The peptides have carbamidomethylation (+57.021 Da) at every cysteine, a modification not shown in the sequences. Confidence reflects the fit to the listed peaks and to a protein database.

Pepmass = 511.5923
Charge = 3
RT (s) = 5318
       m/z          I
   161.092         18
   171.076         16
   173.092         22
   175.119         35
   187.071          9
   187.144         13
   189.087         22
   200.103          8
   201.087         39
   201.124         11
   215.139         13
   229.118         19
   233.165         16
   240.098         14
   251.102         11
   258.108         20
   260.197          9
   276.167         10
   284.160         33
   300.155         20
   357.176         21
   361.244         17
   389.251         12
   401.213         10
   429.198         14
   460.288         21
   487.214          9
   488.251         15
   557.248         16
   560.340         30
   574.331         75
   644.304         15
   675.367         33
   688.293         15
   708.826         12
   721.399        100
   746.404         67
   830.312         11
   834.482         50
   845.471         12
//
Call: AEVEQMVADAQTLK [99%]
PTMs: none
Calculated monoisotopic mass: 1531.7552 Da
Intensity explained: 35%
Cleavages seen: 9 of 13
From protein: Mitochondrial inner membrane protein (SPO3852, Q5LLR9)
Residues: 272-285
Protein's organism: Ruegeria pomeroyi
Neutral mass: 1531.755 Da
Order not shown by the fragments: A1-E2, Q5-M6, A10-Q11, L13-K14
Interpreted peaks:
| m/z | ion |
|---|---|
| 173.092 | a2 |
| 201.087 | b2 |
| 258.108 | int(ADA) |
| 260.197 | y2 |
| 300.155 | b3 |
| 357.176 | int(VEQ) |
| 361.244 | y3 |
| 429.198 | b4 |
| 560.340 | y5 |
| 675.367 | y6 |
| 688.293 | b6 |
| 746.404 | y7 |
| 845.471 | y8 |
Another precursor seems to contribute: STLFNALTR (2+, m/z 511.79): y1 175.119, b2 189.087, y2 276.167, y3 389.251, y4 460.288, y5 574.331, y6 721.399, y7 834.482

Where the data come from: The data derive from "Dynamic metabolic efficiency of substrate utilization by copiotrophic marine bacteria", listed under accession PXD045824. The study's record names Alteromonas macleodii and Ruegeria pomeroyi DSS-3. Conditions of this sample: strain: DSS-3; material: cells; medium: glucose + acetate. Protease used: trypsin. Spectrometer: Orbitrap Fusion.